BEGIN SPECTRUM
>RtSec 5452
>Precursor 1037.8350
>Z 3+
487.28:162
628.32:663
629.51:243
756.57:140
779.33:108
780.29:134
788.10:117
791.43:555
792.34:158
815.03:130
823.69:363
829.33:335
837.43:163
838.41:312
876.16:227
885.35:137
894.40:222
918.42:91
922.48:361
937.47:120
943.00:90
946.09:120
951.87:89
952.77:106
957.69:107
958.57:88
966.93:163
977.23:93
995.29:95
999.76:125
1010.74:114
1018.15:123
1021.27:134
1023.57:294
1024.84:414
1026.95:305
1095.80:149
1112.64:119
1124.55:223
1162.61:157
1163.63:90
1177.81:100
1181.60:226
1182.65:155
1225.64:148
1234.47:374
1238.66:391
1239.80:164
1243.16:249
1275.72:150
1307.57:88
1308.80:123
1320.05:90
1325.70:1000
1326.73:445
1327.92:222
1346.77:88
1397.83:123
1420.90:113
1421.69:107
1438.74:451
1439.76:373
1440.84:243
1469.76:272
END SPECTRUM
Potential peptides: {"C[Pyro-carbamidomethyl]DIDIRKDLYANNVLSGGTTMYPGIADR": 0.65}
Neutral mass: 3110.483 Da
What each peak is:
mz,ion
628.32,y6+
791.43,y7+
922.48,y8+
1023.57,y9+
1124.55,y10+
1181.60,y11+
1238.66,y12+
1325.70,y13+
1438.74,y14+
838.41,y23+++
876.16,y24+++
487.28,b4+
1112.64,b9+
1275.72,b10+
1346.77,b11+
788.10,b13++
837.43,b14++
937.47,b16++
1095.80,b20++
629.51,y6+ iso1
792.34,y7+ iso1
1182.65,y11+ iso1
1239.80,y12+ iso1
1326.73,y13+ iso1
1439.76,y14+ iso1

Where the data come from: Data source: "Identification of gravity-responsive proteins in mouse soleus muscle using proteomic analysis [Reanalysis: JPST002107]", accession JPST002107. The sample comes from Mus musculus. The sample: strain: C57BL/6J; material: soleus muscle; treatment: hypergravity. Protease: trypsin. Spectra were acquired on LTQ Orbitrap Elite. Fragment tolerance: 0.5 m/z.